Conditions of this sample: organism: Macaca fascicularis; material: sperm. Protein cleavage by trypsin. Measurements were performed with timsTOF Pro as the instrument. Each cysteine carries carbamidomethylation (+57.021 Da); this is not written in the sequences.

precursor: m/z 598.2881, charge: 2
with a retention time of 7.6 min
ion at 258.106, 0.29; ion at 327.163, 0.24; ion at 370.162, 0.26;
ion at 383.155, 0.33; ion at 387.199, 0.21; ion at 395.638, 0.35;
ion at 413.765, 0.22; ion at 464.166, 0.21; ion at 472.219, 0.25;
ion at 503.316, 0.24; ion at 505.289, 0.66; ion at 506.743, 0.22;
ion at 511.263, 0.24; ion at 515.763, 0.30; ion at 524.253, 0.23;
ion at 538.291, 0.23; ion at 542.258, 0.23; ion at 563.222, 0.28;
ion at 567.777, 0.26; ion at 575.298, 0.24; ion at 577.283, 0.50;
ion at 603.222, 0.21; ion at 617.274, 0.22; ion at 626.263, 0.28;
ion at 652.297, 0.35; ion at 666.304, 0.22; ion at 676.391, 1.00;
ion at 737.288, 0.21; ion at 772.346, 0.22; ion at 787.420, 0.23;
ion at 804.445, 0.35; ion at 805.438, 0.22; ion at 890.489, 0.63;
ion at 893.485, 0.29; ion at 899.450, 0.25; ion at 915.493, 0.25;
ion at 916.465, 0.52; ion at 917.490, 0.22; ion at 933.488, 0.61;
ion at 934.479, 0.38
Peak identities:
  505.289 y_5
  676.391 y_6 +K(carb)
  804.445 y_7 +Q
  933.488 y_8 +E
  787.420 y_7-NH3
  915.493 y_8-H2O
  916.465 y_8-NH3
  524.253 y_9-NH3++
  387.199 internal QK(carb)S
Match: MMEQK(carb)STAVK (40%)